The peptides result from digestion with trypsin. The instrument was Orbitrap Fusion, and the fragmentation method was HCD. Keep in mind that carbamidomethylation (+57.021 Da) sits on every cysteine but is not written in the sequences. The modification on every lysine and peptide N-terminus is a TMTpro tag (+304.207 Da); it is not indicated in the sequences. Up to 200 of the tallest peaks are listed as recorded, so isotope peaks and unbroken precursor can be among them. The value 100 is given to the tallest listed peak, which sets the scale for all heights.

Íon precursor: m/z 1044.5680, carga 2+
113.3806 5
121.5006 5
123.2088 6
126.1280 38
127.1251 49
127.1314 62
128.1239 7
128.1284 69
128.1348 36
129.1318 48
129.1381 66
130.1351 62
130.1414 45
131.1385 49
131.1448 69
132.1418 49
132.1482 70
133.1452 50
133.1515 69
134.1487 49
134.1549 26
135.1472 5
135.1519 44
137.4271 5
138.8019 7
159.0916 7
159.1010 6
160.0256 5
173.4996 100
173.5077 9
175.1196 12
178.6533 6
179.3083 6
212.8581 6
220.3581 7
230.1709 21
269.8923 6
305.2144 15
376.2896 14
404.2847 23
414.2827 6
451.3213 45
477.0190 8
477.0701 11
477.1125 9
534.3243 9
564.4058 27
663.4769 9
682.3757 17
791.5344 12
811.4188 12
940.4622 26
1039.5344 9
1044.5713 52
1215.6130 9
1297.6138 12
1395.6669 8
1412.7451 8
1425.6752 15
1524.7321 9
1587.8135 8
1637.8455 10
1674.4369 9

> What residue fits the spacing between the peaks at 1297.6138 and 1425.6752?
The match is glutamine (Q): gap 128.0614, residue mass 128.0586.

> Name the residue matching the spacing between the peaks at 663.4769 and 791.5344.
The difference is 128.0575, which corresponds to glutamine (Q), residue mass 128.0586.

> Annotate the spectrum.
y1 +K 451.3213 | y2 +L 564.4058 | y3 +V 663.4769 | y4 +Q 791.5344 | b1 +V 404.2847 | b3 +YD 682.3757 | b4 +E 811.4188 | b5 +E 940.4622 | b6 +V 1039.5344 | b8 +EE 1297.6138 | b9 +Q 1425.6752 | b10 +V 1524.7321 | a1 376.2896 | precursor(2+) 1044.5713 | cleaved tag 305.2144 | reporter 126.1280 | reporter 127.1251 | reporter 127.1314 | reporter 128.1239 | reporter 128.1284 | reporter 128.1348 | reporter 129.1318 | reporter 129.1381 | reporter 130.1351 | reporter 130.1414 | reporter 131.1385 | reporter 131.1448 | reporter 132.1418 | reporter 132.1482 | reporter 133.1452 | reporter 133.1515 | reporter 134.1487 | reporter 134.1549 | reporter 135.1472 | reporter 135.1519

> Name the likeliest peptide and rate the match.
VYDEEVEEQVLK
Match confidence: 0.99

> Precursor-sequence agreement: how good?
A theoretical m/z of 1044.5714 puts the error at -3.3 ppm.